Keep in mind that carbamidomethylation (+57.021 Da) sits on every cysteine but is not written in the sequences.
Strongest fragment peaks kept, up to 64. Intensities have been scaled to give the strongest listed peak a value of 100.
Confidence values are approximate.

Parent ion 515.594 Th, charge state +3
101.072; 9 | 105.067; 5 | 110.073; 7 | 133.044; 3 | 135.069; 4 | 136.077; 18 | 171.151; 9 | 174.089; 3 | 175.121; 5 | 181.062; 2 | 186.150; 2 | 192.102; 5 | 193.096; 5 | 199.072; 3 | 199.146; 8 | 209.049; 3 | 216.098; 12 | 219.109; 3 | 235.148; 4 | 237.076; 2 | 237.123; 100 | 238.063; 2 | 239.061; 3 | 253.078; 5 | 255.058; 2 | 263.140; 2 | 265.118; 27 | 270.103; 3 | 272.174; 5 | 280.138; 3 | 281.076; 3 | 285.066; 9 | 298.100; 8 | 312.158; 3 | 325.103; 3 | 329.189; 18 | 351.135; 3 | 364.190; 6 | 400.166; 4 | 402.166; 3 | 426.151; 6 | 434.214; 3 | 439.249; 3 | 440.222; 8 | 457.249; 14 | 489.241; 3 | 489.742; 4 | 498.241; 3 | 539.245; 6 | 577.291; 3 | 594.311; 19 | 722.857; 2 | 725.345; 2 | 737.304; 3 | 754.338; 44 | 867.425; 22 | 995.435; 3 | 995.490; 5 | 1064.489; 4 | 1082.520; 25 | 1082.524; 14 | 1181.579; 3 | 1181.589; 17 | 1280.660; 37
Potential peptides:
1) TYVVSQICHQGPR	0.99
PTMs: only the fixed ones | Formula: C66H105N21O20S | Calculated monoisotopic mass: 1543.7565 Da | Cleavages seen: 11 of 12 | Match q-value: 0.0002 | Observed mass: 1543.760 Da
Ion assignments:
101.072; 9 [imm. Q] | 105.067; 5 [n/a] | 110.073; 7 [imm. H] | 133.044; 3 [imm. C(cam)] | 135.069; 4 [n/a] | 136.077; 18 [imm. Y] | 171.151; 9 [internal-VV-28] | 174.089; 3 [n/a] | 175.121; 5 [y1] | 181.062; 2 [n/a] | 186.150; 2 [n/a] | 192.102; 5 [n/a] | 193.096; 5 [n/a] | 199.072; 3 [n/a] | 199.146; 8 [internal-VV] | 209.049; 3 [n/a] | 216.098; 12 [internal-SQ] | 219.109; 3 [n/a] | 235.148; 4 [n/a] | 237.076; 2 [n/a] | 237.123; 100 [a2] | 238.063; 2 [n/a] | 239.061; 3 [n/a] | 253.078; 5 [n/a] | 255.058; 2 [n/a] | 263.140; 2 [internal-YV] | 265.118; 27 [b2] | 270.103; 3 [internal-CH-28] | 272.174; 5 [y2] | 280.138; 3 [n/a] | 281.076; 3 [n/a] | 285.066; 9 [n/a] | 298.100; 8 [internal-CH] | 312.158; 3 [n/a] | 325.103; 3 [n/a] | 329.189; 18 [y3] | 351.135; 3 [n/a] | 364.190; 6 [b3] | 400.166; 4 [n/a] | 402.166; 3 [n/a] | 426.151; 6 [n/a] | 434.214; 3 [y7^2+] | 439.249; 3 [n/a] | 440.222; 8 [y4-17] | 457.249; 14 [y4] | 489.241; 3 [n/a] | 489.742; 4 [y8-17^2+] | 498.241; 3 [y8^2+] | 539.245; 6 [n/a] | 577.291; 3 [y5-17] | 594.311; 19 [y5] | 722.857; 2 [n/a] | 725.345; 2 [n/a] | 737.304; 3 [y6-17] | 754.338; 44 [y6] | 867.425; 22 [y7] | 995.435; 3 [n/a] | 995.490; 5 [y8] | 1064.489; 4 [y9-18] | 1082.520; 25 [y9] | 1082.524; 14 [n/a] | 1181.579; 3 [n/a] | 1181.589; 17 [y10] | 1280.660; 37 [y11]

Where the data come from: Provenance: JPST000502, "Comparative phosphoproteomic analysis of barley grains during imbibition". Sample details: organism: Hordeum vulgare; strain: Golden Promise; material: embryo; extract: phosphopeptide enrichment (HAMMOC, titania). Cleavage enzyme: trypsin. The mass spectrometer used for acquisition was TripleTOF 5600.